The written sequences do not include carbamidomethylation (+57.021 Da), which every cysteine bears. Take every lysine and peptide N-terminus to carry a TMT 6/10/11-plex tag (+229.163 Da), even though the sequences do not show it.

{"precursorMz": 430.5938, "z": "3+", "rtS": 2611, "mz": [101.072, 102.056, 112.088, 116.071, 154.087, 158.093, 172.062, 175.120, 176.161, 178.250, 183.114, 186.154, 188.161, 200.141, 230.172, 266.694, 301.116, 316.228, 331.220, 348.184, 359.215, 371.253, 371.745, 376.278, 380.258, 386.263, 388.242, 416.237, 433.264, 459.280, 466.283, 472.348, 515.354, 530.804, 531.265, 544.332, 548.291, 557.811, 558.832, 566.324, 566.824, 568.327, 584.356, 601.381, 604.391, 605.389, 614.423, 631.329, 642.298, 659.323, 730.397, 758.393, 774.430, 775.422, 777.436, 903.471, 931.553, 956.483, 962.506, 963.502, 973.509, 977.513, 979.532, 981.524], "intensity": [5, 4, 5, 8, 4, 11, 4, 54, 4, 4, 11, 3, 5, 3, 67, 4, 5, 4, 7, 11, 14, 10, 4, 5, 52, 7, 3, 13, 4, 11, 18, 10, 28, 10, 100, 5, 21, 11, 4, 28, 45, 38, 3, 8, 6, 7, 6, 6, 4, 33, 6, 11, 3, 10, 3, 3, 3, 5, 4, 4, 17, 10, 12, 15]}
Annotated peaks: imm(Q) (101.072) | imm(E) (102.056) | imm(R-NH3) (112.088) | y1-NH3+ (158.093) | y1+ (175.120) | tag ion (230.172) | y2++ (266.694) | int. GDQ (301.116) | y3++ (316.228) | a1+ (331.220) | b1+ (359.215) | y4-NH3++ (371.745) | y4++ (380.258) | a2+ (388.242) | b2+ (416.237) | y6++ (466.283) | y2-NH3+ (515.354) | b3+ (531.265) | y3-NH3+ (614.423) | a4+ (631.329) | b4-NH3+ (642.298) | b4+ (659.323) | a5+ (730.397) | b5+ (758.393) | y6+ (931.553)
Proposed peptide: EGDQVKR
Confidence: 0.99
PTMs: only the fixed ones
Mass error: +7.0 ppm
Matched intensity: 55%

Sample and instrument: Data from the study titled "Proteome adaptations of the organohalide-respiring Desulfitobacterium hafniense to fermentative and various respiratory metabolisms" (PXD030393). Sample species: Desulfitobacterium hafniense DCB-2. Conditions of this sample: strain: DCB-2; material: cells; extract: OFF-Gel peptide fraction; fraction: 07. The digesting enzyme was trypsin. The measurements used Orbitrap Fusion Lumos as the mass spectrometer and HCD for fragmentation.